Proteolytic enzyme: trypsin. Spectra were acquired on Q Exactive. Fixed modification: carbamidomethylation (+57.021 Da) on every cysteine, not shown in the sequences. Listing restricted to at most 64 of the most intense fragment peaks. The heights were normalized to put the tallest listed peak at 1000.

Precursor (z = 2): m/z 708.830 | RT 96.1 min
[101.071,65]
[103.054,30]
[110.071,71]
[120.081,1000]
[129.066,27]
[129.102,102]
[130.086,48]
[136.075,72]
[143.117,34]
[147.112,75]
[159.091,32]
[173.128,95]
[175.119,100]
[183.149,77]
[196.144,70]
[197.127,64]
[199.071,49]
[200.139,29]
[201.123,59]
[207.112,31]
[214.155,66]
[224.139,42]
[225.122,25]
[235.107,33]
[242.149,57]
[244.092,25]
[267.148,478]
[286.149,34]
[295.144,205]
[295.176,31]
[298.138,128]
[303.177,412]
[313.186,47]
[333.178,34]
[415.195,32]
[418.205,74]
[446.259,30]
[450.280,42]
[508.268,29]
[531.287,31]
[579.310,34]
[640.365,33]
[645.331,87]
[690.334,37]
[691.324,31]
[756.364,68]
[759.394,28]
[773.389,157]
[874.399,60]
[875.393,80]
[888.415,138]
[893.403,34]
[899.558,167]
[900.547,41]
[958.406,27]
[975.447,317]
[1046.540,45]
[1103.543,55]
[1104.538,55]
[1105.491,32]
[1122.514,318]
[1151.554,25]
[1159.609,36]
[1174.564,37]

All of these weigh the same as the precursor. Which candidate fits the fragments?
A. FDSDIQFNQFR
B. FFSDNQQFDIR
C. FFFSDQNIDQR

C, peptide FFFSDQNIDQR.

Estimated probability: 99%
Matched peaks:
101.071 immonium Q
120.081 immonium F
175.119 y(1)
207.112 int(FS-CO)
235.107 int(FS)
244.092 int(DQ)
267.148 a(2)
286.149 y(2)-NH3
295.144 b(2)
303.177 y(2)
418.205 y(3)
531.287 y(4)
645.331 y(5)
756.364 y(6)-NH3
773.389 y(6)
888.415 y(7)
975.447 y(8)
1105.491 y(9)-NH3
1122.514 y(9)